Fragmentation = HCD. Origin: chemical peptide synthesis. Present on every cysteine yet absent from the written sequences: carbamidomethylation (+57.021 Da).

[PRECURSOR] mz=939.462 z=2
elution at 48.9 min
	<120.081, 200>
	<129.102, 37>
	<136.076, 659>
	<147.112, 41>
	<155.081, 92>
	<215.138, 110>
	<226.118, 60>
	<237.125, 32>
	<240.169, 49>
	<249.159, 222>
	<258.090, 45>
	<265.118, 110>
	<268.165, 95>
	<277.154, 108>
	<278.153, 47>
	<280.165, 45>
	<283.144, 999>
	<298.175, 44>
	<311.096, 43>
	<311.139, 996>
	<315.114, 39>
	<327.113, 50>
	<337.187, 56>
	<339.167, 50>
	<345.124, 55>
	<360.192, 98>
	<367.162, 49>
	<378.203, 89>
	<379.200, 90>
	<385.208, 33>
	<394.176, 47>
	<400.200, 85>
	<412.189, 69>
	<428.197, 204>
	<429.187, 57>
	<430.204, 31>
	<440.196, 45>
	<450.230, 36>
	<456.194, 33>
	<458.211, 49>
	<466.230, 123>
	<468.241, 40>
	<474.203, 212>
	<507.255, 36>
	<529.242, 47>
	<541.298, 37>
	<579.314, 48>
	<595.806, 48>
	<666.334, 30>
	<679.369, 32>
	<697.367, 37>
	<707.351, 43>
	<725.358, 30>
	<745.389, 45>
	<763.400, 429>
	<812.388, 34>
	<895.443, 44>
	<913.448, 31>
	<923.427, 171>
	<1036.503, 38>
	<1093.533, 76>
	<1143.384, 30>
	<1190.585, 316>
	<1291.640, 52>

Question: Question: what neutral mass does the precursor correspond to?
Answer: 1876.909 Da = 2 × (m/z − 1.00728).

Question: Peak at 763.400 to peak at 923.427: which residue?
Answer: Observed 160.027, residue mass 160.031, matched to cysteine (C) with carbamidomethylation.

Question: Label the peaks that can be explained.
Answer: 147.112 = y1 +K, 278.153 = y2 +M, 379.200 = y3 +T, 466.230 = y4 +S, 579.314 = y5 +L, 763.400 = y7 +PS, 923.427 = y8 +C, 1036.503 = y9 +I, 1093.533 = y10 +G, 1190.585 = y11 +P, 595.806 = y11++, 1291.640 = y12 +T, 311.139 = b2 +YF, 474.203 = b3 +Y, 129.102 = y1-H2O, 745.389 = y7-H2O, 456.194 = b3-H2O, 283.144 = a2, 155.081 = internal-PG, 215.138 = internal-IT, 249.159 = internal-YI-CO, 258.090 = internal-CP, 268.165 = internal-PGI, 277.154 = internal-YI, 280.165 = internal-PSL-H2O, 298.175 = internal-PSL, 327.113 = internal-CPS-H2O, 345.124 = internal-CPS, 360.192 = internal-YIT-H2O, 378.203 = internal-YIT, 385.208 = internal-PSLS, 428.197 = internal-PGIC, 120.081 = immonium F, 136.076 = immonium Y

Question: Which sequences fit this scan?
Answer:
#1 YFYITPGICPSLSTMK	near certain, 99%

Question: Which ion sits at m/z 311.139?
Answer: m/z 311.139 is labelled b2, which refers to the first 2 residues (YF), charge 1+.